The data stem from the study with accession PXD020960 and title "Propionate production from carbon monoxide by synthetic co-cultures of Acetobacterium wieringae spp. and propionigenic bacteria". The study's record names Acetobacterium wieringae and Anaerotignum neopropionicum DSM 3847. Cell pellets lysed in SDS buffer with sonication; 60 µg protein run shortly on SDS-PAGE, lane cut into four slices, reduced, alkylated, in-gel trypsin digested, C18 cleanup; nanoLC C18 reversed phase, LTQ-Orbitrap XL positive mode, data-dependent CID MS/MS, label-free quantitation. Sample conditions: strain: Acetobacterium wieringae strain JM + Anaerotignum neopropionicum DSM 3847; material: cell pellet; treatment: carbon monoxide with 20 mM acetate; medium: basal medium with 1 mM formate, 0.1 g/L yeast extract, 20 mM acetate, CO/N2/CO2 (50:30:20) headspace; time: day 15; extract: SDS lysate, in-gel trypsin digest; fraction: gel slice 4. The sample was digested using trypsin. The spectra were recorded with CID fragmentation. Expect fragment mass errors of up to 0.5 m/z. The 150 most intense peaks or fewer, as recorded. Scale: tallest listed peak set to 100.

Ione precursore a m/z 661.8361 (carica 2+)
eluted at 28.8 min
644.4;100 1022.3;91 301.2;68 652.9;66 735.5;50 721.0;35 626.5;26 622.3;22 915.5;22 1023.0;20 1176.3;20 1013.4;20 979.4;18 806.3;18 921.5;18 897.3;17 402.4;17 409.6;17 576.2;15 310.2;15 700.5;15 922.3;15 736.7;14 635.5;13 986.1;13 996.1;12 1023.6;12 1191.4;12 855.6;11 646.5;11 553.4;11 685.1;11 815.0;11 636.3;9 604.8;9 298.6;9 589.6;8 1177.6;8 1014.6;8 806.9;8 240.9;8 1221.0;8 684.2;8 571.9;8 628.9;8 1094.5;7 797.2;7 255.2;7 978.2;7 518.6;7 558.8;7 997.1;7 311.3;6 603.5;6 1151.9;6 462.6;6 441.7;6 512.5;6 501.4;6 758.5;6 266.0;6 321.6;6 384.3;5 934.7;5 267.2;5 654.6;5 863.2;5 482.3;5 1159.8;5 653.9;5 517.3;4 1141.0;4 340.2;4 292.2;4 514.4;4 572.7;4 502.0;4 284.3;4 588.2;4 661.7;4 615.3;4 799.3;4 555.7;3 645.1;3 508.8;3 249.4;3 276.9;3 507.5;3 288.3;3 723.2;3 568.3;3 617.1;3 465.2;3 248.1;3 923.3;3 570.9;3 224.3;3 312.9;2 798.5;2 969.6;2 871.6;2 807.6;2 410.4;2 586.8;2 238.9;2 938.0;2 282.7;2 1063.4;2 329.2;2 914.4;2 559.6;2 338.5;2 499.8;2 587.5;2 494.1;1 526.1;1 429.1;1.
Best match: NGETDALNVVYK
Conf.: 0.99
Other candidates: none close
Elemental formula: C57H91N15O21 | Matched intensity: 39% | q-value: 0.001 | From protein: Ribosome hibernation promoting factor (yvyD, A0A136WIR5) | Residues: 157-168 | Taxon: Anaerotignum neopropionicum | Precursor neutral mass: 1321.658 Da | Order not fixed by the main ion series: N8-V9, Y11-K12
Peaks accounted for:
y2: 310.2
y5: 622.3
y6: 735.5
y7: 806.3
y8: 921.5
y9: 1022.3
y10 2+: 576.2
y11 2+: 604.8
b3: 301.2
b4: 402.4
b5: 517.3
b6: 588.2
b9: 914.4
b10: 1013.4
y2-H2O: 292.2
b7-NH3: 684.2
b9-NH3: 897.3
parent-H2O 2+: 652.9
y6 isotope: 736.7
b10 isotope: 1014.6